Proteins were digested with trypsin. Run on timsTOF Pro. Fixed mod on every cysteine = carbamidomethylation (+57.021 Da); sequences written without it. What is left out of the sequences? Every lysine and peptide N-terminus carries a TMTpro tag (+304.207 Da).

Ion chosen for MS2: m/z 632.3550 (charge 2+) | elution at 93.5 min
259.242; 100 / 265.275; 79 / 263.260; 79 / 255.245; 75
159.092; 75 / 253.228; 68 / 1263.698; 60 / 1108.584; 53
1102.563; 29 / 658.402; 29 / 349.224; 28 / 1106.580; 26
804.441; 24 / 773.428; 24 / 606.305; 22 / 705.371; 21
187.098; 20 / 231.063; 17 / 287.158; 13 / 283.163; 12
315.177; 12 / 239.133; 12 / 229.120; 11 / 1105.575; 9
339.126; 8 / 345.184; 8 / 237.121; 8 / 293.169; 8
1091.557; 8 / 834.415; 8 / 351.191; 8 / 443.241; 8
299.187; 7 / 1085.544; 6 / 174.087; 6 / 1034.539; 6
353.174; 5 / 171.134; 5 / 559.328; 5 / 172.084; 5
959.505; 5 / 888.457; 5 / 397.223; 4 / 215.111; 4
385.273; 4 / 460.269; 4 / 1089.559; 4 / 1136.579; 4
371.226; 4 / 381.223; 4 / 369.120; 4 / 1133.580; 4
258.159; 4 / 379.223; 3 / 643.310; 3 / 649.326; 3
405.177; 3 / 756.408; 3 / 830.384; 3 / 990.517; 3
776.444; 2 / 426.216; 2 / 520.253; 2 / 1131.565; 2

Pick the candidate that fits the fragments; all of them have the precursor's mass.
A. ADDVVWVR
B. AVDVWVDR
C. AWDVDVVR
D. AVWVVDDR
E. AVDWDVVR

A fits best. Matching the b and y ions to the spectrum gives 9 for A, 1 for B, 2 for C, 2 for D and 2 for E.

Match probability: 99%
Fragment annotation: 159.09 -> Imm-W, 443.24 -> y3-NH3, 460.27 -> y3, 559.33 -> y4, 606.31 -> b3, 658.40 -> y5, 705.37 -> b4, 756.41 -> y6-NH3, 773.43 -> y6, 776.44 -> a5, 804.44 -> b5, 888.46 -> y7, 990.52 -> b6, 1263.70 -> parent